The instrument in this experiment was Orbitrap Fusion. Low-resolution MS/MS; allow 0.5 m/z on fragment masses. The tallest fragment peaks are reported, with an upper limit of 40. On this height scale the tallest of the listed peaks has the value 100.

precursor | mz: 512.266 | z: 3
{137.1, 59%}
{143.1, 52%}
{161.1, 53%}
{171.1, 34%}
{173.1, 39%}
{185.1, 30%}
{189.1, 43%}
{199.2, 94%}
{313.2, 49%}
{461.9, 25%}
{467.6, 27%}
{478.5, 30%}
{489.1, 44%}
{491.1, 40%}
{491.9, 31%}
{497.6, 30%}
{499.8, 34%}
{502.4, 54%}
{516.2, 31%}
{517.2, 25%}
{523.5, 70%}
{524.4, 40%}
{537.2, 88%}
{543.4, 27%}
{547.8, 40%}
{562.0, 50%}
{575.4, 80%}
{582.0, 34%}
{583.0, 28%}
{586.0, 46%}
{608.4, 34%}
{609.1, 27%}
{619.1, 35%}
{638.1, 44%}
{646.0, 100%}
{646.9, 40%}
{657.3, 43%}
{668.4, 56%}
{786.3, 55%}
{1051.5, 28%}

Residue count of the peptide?
It contains 12 residues.

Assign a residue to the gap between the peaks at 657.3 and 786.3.
A difference of 129.0 is observed; it matches glutamate (E), residue mass 129.0.

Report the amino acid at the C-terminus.
Arginine (R).

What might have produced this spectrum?
LIQEEK(+8)ENTEQR(+10), probability 99%

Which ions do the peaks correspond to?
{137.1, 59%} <?>
{143.1, 52%} <?>
{161.1, 53%} <?>
{171.1, 34%} <?>
{173.1, 39%} <?>
{185.1, 30%} <y1>
{189.1, 43%} <?>
{199.2, 94%} <a2>
{313.2, 49%} <y2>
{461.9, 25%} <y7²⁺>
{467.6, 27%} <?>
{478.5, 30%} <?>
{489.1, 44%} <?>
{491.1, 40%} <?>
{491.9, 31%} <?>
{497.6, 30%} <?>
{499.8, 34%} <?>
{502.4, 54%} <?>
{516.2, 31%} <?>
{517.2, 25%} <?>
{523.5, 70%} <?>
{524.4, 40%} <?>
{537.2, 88%} <?>
{543.4, 27%} <y4>
{547.8, 40%} <?>
{562.0, 50%} <?>
{575.4, 80%} <?>
{582.0, 34%} <?>
{583.0, 28%} <?>
{586.0, 46%} <?>
{608.4, 34%} <?>
{609.1, 27%} <?>
{619.1, 35%} <?>
{638.1, 44%} <?>
{646.0, 100%} <?>
{646.9, 40%} <?>
{657.3, 43%} <y5>
{668.4, 56%} <?>
{786.3, 55%} <y6>
{1051.5, 28%} <y8>

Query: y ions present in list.
y1, y2, y4, y5, y6, y7 and y8.

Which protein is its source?
Liprin-alpha-1 (PPFIA1, Q13136), residues 645 to 656.

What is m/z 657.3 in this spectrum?
The m/z 657.3 peak is y5, meaning the last 5 residues (NTEQR), charge 1+.